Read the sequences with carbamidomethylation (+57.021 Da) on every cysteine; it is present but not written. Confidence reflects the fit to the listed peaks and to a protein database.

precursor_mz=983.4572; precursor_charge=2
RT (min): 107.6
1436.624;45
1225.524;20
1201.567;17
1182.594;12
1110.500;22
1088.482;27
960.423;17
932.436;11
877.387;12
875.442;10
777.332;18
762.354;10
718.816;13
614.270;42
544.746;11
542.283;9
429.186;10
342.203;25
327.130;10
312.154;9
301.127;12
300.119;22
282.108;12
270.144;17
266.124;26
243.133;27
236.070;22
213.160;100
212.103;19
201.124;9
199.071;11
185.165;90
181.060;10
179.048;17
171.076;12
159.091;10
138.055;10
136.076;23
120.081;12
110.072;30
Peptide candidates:
1) VLESTPNN[Deamidated]GYLYHQIGC (98%)
Modified residues: deamidation on N8; Elemental formula: C86H128N22O29S; Calculated mass: 1964.8938 Da; Error: +3.1 ppm; Explained intensity: 68%; Cleavages seen: 9 of 16; Organism: Homo sapiens; Measured neutral mass: 1964.900 Da; Stretches of unproven order: V1-L2, S4-T5, P6-N7, G9-L11, H13-I15
Labelled peaks: y1 (179.048) | y2 (236.070) | y5 (614.270) | y6 (777.332) | y9 (1110.500) | y10 (1225.524) | y12 (1436.624) | y12^2 (718.816) | b2 (213.160) | b3 (342.203) | a2 (185.165) | PN internal (212.103) | LE internal (243.133) | HQ internal (266.124) | YH internal (301.127) | PNN[Deamidated] internal (327.130) | YHQ internal (429.186) | Imm-H (110.072) | Imm-Y (136.076)

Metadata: Organism of origin: Homo sapiens. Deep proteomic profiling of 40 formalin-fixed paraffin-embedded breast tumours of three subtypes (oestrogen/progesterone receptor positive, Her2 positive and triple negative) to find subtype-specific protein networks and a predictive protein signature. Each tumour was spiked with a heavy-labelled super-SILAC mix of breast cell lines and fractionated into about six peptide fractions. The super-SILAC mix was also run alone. Conditions of this sample: material: breast tumour tissue (FFPE) spiked with super-SILAC mix. Peptides were fragmented with HCD.